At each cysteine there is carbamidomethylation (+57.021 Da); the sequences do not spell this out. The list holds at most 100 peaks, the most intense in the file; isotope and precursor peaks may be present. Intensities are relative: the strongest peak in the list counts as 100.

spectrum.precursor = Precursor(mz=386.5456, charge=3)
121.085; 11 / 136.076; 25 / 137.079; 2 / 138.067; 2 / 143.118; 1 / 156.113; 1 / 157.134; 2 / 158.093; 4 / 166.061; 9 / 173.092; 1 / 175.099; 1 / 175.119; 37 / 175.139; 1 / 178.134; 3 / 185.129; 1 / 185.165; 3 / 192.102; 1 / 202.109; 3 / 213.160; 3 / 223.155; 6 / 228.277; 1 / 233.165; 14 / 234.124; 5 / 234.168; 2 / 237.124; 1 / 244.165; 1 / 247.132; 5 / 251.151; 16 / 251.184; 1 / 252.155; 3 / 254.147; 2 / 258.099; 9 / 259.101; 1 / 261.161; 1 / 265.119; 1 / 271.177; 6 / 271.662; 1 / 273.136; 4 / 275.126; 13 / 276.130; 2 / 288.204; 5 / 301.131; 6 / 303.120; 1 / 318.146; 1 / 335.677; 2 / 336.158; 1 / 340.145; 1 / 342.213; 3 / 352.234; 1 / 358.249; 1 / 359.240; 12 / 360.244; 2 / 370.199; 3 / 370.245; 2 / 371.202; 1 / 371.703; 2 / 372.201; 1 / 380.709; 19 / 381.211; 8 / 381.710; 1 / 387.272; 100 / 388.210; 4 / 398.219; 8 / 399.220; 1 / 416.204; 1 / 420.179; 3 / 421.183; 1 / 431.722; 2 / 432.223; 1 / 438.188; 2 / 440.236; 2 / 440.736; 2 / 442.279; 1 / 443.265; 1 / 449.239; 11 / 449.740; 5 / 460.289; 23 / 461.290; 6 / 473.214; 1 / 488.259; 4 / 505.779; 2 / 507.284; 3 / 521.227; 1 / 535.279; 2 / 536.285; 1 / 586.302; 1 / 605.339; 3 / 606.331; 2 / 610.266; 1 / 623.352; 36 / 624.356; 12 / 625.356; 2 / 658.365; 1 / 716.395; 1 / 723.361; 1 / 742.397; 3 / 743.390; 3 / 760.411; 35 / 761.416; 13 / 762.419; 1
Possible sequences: {"FLHHYTALR": 0.99}
PTMs: none
Molecular formula: C55H80N16O12
Monoisotopic mass: 1156.6142 Da
Precursor mass error: +0.7 ppm
Bonds covered: 8 of 8
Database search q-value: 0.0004
Protein: Ecdysteroid 22-phosphate (eck, Q0PCR8)
Taxon: Bombyx mori
Precursor neutral mass: 1156.615 Da
Stretches of unproven order: none
Peak assignments:
y1	175.119
y5	623.352
y6	760.411
Imm-Y	136.076
y4	460.289
y6 2+	380.709
internal LH	251.151
a2	233.165
y6 iso1	761.416
internal HH	275.126
y3	359.240
y5 iso1	624.356
y7 2+	449.239
y6 2+ iso1	381.211
b3	398.219
internal LH-CO	223.155
y4 iso1	461.290
y2-NH3	271.177
internal HY	301.131
internal HH-CO	247.132
y2	288.204
y7 2+ iso1	449.740
internal HY-CO	273.136
internal LHH	388.210
y1-NH3	158.093
a4	507.284
y6-NH3	743.390
y6-H2O	742.397
y5-H2O	605.339
internal LH iso1	252.155
y3-NH3	342.213
internal AL-CO	157.134
y5-NH3	606.331
a2 iso1	234.168
y3 iso1	360.244
y8 2+	505.779
y7-H2O 2+ iso1	440.736
y5 iso2	625.356
y7-H2O 2+	440.236
y6-H2O 2+	371.703
internal HH iso1	276.130
internal HHY	438.188
b4	535.279
Imm-Y iso1	137.079
y4-NH3	443.265
b2	261.161
internal YTA-H2O	318.146
internal AL	185.129
b3 iso1	399.220
y6 iso2	762.419
internal YT-CO	237.124
y4-H2O	442.279
y6 2+ iso2	381.710
internal TA	173.092
internal YT	265.119
internal HYTA	473.214
b4 iso1	536.285
internal YTA	336.158
y6-H2O 2+ iso1	372.201

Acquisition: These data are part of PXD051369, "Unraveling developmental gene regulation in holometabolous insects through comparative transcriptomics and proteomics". Material from Bombyx mori was analysed. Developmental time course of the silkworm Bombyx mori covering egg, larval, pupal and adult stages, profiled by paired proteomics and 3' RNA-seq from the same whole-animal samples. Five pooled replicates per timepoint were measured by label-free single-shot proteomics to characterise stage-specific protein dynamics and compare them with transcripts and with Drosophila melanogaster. Sample conditions: material: whole animal; time: egg, freshly laid (white); stage: egg. The digesting enzyme was trypsin. The fragmentation method was HCD, and the measurements were made on Orbitrap Exploris 480.